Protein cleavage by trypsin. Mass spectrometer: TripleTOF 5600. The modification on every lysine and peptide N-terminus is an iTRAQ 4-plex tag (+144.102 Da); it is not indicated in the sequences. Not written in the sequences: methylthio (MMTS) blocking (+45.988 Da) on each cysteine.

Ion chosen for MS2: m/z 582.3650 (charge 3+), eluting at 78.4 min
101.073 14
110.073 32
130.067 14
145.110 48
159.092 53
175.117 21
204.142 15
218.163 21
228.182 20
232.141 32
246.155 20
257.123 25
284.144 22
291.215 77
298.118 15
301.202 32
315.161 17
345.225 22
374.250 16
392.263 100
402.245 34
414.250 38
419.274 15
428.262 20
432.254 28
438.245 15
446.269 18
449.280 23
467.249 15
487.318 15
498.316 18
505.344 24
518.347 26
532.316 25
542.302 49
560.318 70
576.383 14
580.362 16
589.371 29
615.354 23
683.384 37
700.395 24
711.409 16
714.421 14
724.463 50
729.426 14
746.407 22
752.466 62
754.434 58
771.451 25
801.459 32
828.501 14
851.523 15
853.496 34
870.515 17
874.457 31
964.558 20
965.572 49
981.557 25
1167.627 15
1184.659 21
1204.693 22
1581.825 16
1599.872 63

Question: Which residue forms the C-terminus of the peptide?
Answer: Lysine (K).

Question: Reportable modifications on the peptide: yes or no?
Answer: No, none.

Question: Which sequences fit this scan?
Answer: TLSIIKPDAVQK
Estimated confidence: 0.99

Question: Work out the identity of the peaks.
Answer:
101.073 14 n/a
110.073 32 n/a
130.067 14 n/a
145.110 48 cleaved tag
159.092 53 n/a
175.117 21 n/a
204.142 15 n/a
218.163 21 a1
228.182 20 n/a
232.141 32 n/a
246.155 20 b1
257.123 25 n/a
284.144 22 n/a
291.215 77 y1
298.118 15 n/a
301.202 32 n/a
315.161 17 n/a
345.225 22 n/a
374.250 16 n/a
392.263 100 n/a
402.245 34 y2-NH3
414.250 38 n/a
419.274 15 y2
428.262 20 b3-H2O
432.254 28 n/a
438.245 15 n/a
446.269 18 b3
449.280 23 n/a
467.249 15 n/a
487.318 15 n/a
498.316 18 n/a
505.344 24 n/a
518.347 26 y3
532.316 25 n/a
542.302 49 n/a
560.318 70 n/a
576.383 14 n/a
580.362 16 n/a
589.371 29 y4
615.354 23 n/a
683.384 37 n/a
700.395 24 n/a
711.409 16 n/a
714.421 14 n/a
724.463 50 n/a
729.426 14 n/a
746.407 22 n/a
752.466 62 n/a
754.434 58 n/a
771.451 25 n/a
801.459 32 y6
828.501 14 n/a
851.523 15 n/a
853.496 34 n/a
870.515 17 n/a
874.457 31 n/a
964.558 20 n/a
965.572 49 n/a
981.557 25 n/a
1167.627 15 n/a
1184.659 21 n/a
1204.693 22 n/a
1581.825 16 n/a
1599.872 63 n/a